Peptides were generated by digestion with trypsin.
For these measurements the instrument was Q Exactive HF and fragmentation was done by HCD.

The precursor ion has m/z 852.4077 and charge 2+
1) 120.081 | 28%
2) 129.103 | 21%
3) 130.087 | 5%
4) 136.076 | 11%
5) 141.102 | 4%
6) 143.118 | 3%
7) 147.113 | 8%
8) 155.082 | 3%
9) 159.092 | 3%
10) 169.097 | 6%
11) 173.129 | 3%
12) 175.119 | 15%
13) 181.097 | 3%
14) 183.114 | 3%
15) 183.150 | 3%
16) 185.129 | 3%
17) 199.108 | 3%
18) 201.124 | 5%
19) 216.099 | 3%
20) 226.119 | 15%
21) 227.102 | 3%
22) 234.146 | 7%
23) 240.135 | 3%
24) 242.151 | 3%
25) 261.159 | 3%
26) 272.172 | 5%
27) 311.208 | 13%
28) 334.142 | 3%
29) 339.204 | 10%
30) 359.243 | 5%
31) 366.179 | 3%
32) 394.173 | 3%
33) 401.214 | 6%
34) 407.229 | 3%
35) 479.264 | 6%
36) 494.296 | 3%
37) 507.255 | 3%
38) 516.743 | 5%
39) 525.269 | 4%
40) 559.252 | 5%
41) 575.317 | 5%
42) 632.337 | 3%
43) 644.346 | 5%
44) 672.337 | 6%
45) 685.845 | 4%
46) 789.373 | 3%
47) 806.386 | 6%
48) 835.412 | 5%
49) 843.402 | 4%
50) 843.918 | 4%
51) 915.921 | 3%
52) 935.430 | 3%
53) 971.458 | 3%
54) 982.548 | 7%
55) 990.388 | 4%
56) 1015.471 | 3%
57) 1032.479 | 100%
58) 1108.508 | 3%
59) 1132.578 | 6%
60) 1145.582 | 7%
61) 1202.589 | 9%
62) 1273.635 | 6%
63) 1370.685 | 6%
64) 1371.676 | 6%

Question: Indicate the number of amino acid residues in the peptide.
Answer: Number of residues: 16.

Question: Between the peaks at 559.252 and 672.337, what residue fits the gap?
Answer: With a residue mass of 113.084, leucine or isoleucine (L/I) matches the gap of 113.085.

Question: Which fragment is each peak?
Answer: 175.119 is y1 +R, 359.243 is y3 +AL, 575.317 is y5 +TD, 632.337 is y6 +G, 806.386 is y7 +C[Propionamide], 935.430 is y8 +E, 1032.479 is y9 +P, 516.743 is y9 2+, 1145.582 is y10 +I, 1202.589 is y11 +G, 1273.635 is y12 +A, 1370.685 is y13 +P, 685.845 is y13 2+, 334.142 is b3 +ADF, 559.252 is b6 +PAG, 672.337 is b7 +I, 1015.471 is y9-NH3, 644.346 is a7, 843.402 is precursor-H2O 2+, 141.102 is int PA-CO, 169.097 is int PA, 185.129 is int AL, 199.108 is int PE-CO, 226.119 is int PAG, 227.102 is int PE, 242.151 is int AGI, 339.204 is int PAGI, 120.081 is imm. F, 1371.676 is y13 M+1

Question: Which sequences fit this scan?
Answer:
  ADFPAGIPEC[Propionamide]GTDALR	90%

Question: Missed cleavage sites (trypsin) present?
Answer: None.